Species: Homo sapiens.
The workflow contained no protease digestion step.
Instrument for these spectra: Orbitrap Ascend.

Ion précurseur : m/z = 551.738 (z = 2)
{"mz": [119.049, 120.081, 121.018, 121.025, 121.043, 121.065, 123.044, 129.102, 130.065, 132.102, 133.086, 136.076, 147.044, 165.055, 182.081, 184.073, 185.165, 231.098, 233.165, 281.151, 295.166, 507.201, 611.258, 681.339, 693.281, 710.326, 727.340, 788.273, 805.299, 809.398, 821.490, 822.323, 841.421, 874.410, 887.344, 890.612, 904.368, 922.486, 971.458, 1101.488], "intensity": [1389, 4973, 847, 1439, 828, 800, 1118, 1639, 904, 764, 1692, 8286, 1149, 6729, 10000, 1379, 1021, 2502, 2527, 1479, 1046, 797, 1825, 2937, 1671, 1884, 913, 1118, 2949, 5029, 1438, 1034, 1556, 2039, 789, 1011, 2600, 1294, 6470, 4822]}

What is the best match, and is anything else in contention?
FMNNWEVY
Estimated confidence: secure
Next best: -

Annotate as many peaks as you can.
182.081: y1; 281.151: y2; 507.201: b4; 693.281: b5; 822.323: b6; 805.299: b6-NH3; 904.368: b7-NH3; 120.081: Imm-F; 136.076: Imm-Y

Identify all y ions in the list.
y1 and y2.

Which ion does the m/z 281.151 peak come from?
The m/z 281.151 peak is y2, meaning the last 2 residues (VY), charge 1+.

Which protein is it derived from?
ATP-dependent 6-phosphofructokinase, muscle type (PFKM, P08237), residues 378 to 385.

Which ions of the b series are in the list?
b4, b5 and b6.